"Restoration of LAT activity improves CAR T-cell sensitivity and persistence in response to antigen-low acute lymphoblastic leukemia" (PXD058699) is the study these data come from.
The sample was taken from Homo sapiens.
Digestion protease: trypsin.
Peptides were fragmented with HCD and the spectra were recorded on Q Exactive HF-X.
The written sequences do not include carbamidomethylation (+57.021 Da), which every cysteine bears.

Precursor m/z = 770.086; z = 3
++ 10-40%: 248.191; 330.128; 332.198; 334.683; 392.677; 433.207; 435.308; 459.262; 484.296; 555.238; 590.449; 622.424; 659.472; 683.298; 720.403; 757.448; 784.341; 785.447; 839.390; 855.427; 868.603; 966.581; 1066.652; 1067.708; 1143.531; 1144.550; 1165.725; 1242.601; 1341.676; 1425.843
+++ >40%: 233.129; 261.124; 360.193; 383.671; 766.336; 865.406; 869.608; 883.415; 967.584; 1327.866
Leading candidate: R[Label:13C(6)]S[Phospho]PQQTVPYVVPLS[Phospho]PK[Label:2H(4)]LPK[Label:2H(4)]
Estimated probability: 0.99
Other contenders: none found
Mods: a heavy SILAC label on R1, phosphorylation on S2, phosphorylation on S14, a SILAC label on K16 and a SILAC label on K19; Calculated mass: 2307.2340 Da; Explained intensity: 87%; From protein: Sex comb on midleg-like protein 2 (SCML2, Q9UQR0); Protein positions: 498-516; Residues the ladder does not order: R1-S2, P3-Q4, P8-Y9, P12-L13, P15-L17, P18-K19
Explained peaks: 248.191 [y2 +PK[Label:2H(4)]]; 590.449 [y5 +PK[Label:2H(4)]L]; 757.448 [y6 +S[Phospho]]; 967.584 [y8 +PL]; 484.296 [y8++]; 1066.652 [y9 +V]; 1165.725 [y10 +V]; 1425.843 [y12 +PY]; 330.128 [b2 +R[Label:13C(6)]S[Phospho]]; 555.238 [b4 +PQ]; 683.298 [b5 +Q]; 784.341 [b6 +T]; 392.677 [b6++]; 883.415 [b7 +V]; 1143.531 [b9 +PY]; 1242.601 [b10 +V]; 1341.676 [b11 +V]; 659.472 [y6-H3PO4]; 869.608 [y8-H3PO4]; 435.308 [y8-H3PO4++]; 1327.866 [y12-H3PO4]; 766.336 [b6-H2O]; 383.671 [b6-H2O++]; 865.406 [b7-H2O]; 433.207 [b7-H2O++]; 233.129 [internal PY-CO]; 261.124 [internal PY]; 360.193 [internal VPY]; 459.262 [internal VPYV]; 720.403 [internal PLS[Phospho]PK[Label:2H(4)]L]